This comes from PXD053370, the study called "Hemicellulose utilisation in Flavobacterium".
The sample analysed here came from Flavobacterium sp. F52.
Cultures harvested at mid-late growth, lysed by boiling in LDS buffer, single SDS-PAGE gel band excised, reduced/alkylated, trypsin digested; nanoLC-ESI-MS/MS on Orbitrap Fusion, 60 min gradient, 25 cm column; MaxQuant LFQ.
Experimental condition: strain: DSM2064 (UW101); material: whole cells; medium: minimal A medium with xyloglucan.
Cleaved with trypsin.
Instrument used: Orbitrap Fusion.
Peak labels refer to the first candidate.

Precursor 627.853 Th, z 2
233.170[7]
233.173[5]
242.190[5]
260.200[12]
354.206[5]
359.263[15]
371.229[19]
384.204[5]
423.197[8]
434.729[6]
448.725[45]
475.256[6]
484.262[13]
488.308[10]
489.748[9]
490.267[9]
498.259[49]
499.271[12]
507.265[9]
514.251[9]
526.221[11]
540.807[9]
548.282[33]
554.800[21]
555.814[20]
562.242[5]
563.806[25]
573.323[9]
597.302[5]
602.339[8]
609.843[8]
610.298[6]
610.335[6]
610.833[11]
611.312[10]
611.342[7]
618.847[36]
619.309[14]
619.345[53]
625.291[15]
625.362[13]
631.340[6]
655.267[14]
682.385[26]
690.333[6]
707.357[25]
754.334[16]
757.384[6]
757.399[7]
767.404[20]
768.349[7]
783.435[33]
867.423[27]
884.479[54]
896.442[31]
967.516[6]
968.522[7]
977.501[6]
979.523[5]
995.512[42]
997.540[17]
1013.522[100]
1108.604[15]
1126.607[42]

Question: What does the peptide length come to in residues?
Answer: 11 residues.

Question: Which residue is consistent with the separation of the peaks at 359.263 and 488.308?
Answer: The gap equals 129.045 and corresponds to glutamate (E), which has a residue mass of 129.043.

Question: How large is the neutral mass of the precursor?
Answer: 1253.691 Da, i.e. (m/z − 1.00728) × 2.

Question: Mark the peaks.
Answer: 260.200 y2, 354.206 b3-17, 359.263 y3, 371.229 b3, 384.204 b7^2, 423.197 int. GHEV, 448.725 b8^2, 488.308 y4, 489.748 b9-17^2, 498.259 b9^2, 507.265 y9^2, 554.800 b10^2, 563.806 y10^2, 573.323 b5, 618.847 precursor-18^2, 619.345 precursor-17^2, 625.362 y5, 682.385 y6, 767.404 b7, 783.435 y7, 884.479 y8, 896.442 b8, 967.516 a9, 968.522 a9 isotope, 977.501 b9-18, 995.512 b9, 1013.522 y9, 1108.604 b10, 1126.607 y10

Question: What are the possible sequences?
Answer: KLETTGHEVLK 99%